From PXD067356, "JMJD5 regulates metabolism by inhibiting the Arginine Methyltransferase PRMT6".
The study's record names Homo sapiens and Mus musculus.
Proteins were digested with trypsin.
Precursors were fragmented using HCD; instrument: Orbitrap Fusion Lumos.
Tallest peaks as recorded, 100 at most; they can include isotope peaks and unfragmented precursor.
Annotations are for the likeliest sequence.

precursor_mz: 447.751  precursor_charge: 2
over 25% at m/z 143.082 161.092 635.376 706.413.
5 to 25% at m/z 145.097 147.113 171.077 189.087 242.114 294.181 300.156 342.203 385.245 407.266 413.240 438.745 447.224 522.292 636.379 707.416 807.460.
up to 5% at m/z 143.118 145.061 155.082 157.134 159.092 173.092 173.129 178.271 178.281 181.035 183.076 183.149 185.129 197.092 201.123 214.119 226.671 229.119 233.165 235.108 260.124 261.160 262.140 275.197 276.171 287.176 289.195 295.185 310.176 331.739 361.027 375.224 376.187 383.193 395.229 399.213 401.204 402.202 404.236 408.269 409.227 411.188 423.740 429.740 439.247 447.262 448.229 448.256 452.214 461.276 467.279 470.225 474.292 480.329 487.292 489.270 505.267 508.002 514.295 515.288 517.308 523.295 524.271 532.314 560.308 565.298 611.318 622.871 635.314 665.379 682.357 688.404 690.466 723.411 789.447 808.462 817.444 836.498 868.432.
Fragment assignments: 147.11: y1+, 294.18: y2+, 407.27: y3+, 522.29: y4+, 635.38: y5+, 706.41: y6+, 807.46: y7+, 404.24: y7++, 189.09: b2+, 260.12: b3+, 276.17: y2-H2O+, 505.27: y4-NH3+, 688.40: y6-H2O+, 789.45: y7-H2O+, 395.23: y7-H2O++, 171.08: b2-H2O+, 242.11: b3-H2O+, 470.23: b5-H2O+, 161.09: a2+, 438.75: p-H2O++, 145.10: int TA-CO, 155.08: int TA-H2O, 157.13: int AL-CO, 173.09: int TA, 185.13: int AL, 201.12: int LD-CO, 229.12: int LD, 233.17: int LF-CO, 261.16: int LF, 300.16: int ALD, 342.20: int LDL, 376.19: int DLF, 401.20: int TALD, 413.24: int ALDL, 489.27: int LDLF, 295.19: y2+ isotope, 408.27: y3+ isotope, 439.25: p-H2O++ isotope, 523.30: y4+ isotope, 636.38: y5+ isotope, 707.42: y6+ isotope, 808.46: y7+ isotope
Candidate: STALDLFK
Posterior probability: 0.99
Competing matches: none found
PTMs: none
Molecular formula: C41H67N9O13
Calculated monoisotopic mass: 893.4858 Da
Matched intensity: 78%
Bond coverage: 7 of 7
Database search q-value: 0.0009
Order not shown by the fragments: none